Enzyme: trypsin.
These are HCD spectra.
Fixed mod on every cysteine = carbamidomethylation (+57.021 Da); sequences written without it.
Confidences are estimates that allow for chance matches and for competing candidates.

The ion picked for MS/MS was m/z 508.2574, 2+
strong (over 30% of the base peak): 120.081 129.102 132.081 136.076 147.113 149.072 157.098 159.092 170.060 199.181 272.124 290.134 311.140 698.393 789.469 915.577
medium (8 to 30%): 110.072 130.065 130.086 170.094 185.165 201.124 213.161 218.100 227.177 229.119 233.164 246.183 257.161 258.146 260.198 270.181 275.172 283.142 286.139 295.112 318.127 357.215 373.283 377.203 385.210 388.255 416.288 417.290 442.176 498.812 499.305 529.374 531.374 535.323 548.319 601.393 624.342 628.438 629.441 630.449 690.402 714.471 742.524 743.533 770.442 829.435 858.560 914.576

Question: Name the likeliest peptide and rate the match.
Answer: WMYFLQK [confident]

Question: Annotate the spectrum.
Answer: 120.081 [immonium F], 129.102 [y1-H2O], 130.086 [y1-NH3], 136.076 [immonium Y], 147.113 [y1], 159.092 [immonium W], 257.161 [y2-H2O], 258.146 [y2-NH3], 275.172 [y2], 290.134 [a2], 318.127 [b2], 388.255 [y3], 535.323 [y4], 698.393 [y5], 829.435 [y6]
Probably co-isolated: VGDLVIGIVK, 2+, precursor 506.82. Ions: 157.098 [b2], 246.183 [y2], 272.124 [b3], 385.210 [b4], 416.288 [y4], 529.374 [y5], 628.438 [y6]